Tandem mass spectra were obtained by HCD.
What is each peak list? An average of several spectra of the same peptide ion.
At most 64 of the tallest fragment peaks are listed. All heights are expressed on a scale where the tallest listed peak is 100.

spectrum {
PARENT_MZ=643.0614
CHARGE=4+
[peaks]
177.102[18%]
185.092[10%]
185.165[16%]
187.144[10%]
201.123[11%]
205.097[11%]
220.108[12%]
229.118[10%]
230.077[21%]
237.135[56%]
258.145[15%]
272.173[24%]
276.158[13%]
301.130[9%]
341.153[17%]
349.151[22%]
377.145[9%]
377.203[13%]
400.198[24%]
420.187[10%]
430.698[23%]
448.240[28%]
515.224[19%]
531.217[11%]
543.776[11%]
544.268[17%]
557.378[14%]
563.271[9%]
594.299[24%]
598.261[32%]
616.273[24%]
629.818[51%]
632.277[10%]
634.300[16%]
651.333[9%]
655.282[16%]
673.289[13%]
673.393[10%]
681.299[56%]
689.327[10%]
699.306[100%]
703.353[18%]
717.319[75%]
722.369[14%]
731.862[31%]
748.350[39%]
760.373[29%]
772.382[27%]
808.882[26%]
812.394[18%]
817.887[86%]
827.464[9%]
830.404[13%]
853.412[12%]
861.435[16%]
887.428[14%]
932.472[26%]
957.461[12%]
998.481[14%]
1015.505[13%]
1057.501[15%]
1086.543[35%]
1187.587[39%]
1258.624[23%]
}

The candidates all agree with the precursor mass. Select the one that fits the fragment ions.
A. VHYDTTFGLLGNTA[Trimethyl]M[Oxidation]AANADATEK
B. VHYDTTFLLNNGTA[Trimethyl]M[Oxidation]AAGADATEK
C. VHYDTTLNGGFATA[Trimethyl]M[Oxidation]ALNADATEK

C
b and y ions with a match: 12 for A, 11 for B and 15 for C.

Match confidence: firm, 99%
Fragment annotation: b(6)-H2O 699.306, b(6) 717.319, b(2) 237.135, y(7) 748.350, b(5)-H2O 598.261, y(4) 448.240, y(9) 932.472, b(5) 616.273, b(3) 400.198, b(4) 515.224, b(7)-H2O 812.394, int(GF-CO) 177.102, y(6) 634.300, y(8) 861.435, y(2)-H2O 258.145, y(2) 276.158, b(7) 830.404, y(3) 377.203, y(10)-CH4SO 1015.505, int(GF) 205.097, b(13)(2+) 689.327, y(5) 563.271, int(HY) 301.130